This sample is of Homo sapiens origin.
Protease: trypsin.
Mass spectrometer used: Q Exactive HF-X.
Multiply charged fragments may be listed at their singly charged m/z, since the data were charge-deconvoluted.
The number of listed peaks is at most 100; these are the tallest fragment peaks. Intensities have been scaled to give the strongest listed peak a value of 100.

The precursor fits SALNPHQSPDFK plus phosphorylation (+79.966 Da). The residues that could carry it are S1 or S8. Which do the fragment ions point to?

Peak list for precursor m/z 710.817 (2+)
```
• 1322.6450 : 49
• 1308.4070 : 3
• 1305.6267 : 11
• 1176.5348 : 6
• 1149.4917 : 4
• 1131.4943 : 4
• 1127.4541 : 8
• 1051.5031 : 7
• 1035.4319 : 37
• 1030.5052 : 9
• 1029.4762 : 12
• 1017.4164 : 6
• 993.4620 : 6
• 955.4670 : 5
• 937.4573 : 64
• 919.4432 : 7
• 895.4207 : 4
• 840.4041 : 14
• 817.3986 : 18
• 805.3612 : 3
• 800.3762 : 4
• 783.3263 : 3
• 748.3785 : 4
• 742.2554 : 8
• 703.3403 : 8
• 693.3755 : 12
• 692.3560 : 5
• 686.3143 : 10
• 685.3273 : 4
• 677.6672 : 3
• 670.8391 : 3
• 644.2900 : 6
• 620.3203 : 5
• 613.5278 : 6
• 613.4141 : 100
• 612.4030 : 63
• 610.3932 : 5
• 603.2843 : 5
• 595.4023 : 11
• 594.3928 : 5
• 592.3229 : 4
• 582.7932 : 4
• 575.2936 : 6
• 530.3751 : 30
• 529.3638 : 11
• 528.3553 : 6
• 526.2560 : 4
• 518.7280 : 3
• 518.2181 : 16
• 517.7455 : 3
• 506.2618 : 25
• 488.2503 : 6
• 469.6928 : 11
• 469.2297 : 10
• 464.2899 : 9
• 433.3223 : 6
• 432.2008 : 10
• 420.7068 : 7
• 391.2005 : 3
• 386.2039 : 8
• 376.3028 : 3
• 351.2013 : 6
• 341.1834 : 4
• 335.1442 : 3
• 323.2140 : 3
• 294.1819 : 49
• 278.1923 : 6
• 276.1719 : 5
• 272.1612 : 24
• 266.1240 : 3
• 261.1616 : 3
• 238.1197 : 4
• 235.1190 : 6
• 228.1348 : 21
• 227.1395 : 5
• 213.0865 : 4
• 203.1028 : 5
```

Placement on S8 fits b3 at 272.1612, y8^2+ at 518.2181 and y8 at 1035.4319; placement on S1 does not. Assigned site S8: SALNPHQS(+79.97)PDFK.

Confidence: almost certain, 99%
Identified fragments: 937.4573 [y8-H3PO4], 294.1819 [y2], 1035.4319 [y8], 506.2618 [y4], 272.1612 [b3], 228.1348 [int LN], 817.3986 [b8-H3PO4], 518.2181 [y8^2+], 840.4041 [y7-H3PO4], 1029.4762 [b10-H3PO4], 469.6928 [y7^2+], 469.2297 [y8-H3PO4^2+], 1127.4541 [b10], 703.3403 [y6-H3PO4], 742.2554 [int PHQS(+79.97)PD], 386.2039 [b4], 420.7068 [y7-H3PO4^2+], 1051.5031 [y9-H3PO4], 235.1190 [int PH], 488.2503 [y4-H2O], 1017.4164 [y8-H2O], 276.1719 [y2-H2O], 620.3203 [b6], 603.2843 [b6-NH3], 592.3229 [a6], 582.7932 [y10-H3PO4^2+], 748.3785 [b7], 213.0865 [int PD], 526.2560 [y9-H3PO4^2+], 266.1240 [int HQ], 391.2005 [y3-H2O]